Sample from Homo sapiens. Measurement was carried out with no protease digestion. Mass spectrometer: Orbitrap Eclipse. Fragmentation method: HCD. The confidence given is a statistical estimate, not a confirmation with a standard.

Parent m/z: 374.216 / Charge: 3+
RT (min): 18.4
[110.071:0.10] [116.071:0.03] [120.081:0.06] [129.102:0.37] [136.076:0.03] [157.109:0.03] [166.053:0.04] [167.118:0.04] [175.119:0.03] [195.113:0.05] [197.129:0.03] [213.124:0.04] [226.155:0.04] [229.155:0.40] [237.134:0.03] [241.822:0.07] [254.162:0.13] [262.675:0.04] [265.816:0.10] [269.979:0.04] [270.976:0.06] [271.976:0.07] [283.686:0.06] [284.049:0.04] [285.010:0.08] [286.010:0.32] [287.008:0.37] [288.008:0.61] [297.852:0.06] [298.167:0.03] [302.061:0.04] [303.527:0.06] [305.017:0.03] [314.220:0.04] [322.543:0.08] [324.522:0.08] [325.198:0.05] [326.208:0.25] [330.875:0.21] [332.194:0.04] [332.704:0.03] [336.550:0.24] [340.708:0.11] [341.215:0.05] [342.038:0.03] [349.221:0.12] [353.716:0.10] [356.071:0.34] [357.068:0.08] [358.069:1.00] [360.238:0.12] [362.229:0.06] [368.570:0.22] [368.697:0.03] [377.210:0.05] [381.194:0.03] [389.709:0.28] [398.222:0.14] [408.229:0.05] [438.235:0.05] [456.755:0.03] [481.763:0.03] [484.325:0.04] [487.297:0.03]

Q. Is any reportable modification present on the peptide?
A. No modification to report.

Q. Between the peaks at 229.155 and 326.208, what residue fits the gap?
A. The match is proline (P): gap 97.053, residue mass 97.053.

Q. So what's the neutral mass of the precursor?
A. 1119.626 Da, i.e. (m/z − 1.00728) × 3.

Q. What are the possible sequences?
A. RPRRNDPPL, probability 98%

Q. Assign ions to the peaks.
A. 229.155 y2, 326.208 y3, 254.162 b2, 283.686 b4^2, 340.708 b5^2, 398.222 b6^2, 237.134 b2-NH3, 332.194 b5-NH3^2, 389.709 b6-NH3^2, 438.235 b7-NH3^2